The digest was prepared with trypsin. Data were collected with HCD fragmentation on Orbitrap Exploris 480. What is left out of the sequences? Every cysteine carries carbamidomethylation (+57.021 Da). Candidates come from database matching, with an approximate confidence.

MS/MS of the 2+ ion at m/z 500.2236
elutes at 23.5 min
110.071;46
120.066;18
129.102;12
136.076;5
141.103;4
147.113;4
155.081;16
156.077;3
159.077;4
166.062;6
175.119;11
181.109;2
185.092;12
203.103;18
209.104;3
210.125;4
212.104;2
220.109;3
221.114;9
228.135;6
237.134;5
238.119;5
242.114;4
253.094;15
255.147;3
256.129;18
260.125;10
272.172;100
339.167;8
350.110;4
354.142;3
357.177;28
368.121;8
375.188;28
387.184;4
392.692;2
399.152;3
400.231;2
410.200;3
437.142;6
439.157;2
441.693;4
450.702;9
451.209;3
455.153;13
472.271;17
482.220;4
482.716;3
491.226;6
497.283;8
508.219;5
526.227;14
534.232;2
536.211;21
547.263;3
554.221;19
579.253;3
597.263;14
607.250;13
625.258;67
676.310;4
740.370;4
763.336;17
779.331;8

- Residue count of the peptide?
  10 residues in total.

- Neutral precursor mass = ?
  Multiplying (m/z − 1.00728) by 2 gives a neutral mass of 998.433 Da.

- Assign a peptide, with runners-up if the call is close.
  HDDSVAPGTT [almost certain]

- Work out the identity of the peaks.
  120.07 = y1, 221.11 = y2, 375.19 = y4, 253.09 = b2, 368.12 = b3, 455.15 = b4, 554.22 = b5, 625.26 = b6, 779.33 = b8, 203.10 = y2-H2O, 260.13 = y3-H2O, 357.18 = y4-H2O, 350.11 = b3-H2O, 437.14 = b4-H2O, 536.21 = b5-H2O, 607.25 = b6-H2O, 526.23 = a5, 597.26 = a6, 155.08 = int PG, 159.08 = int GT, 238.12 = int PGT-H2O, 256.13 = int PGT, 110.07 = H immonium

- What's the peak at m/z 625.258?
  m/z 625.258 is due to b6, that is, the first 6 residues (HDDSVA), charge 1+.

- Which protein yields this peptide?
  ferroxidase (cp, Q7ZU12), residues 148 to 157.

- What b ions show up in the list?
  b2, b3, b4, b5, b6 and b8.

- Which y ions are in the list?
  y1, y2 and y4.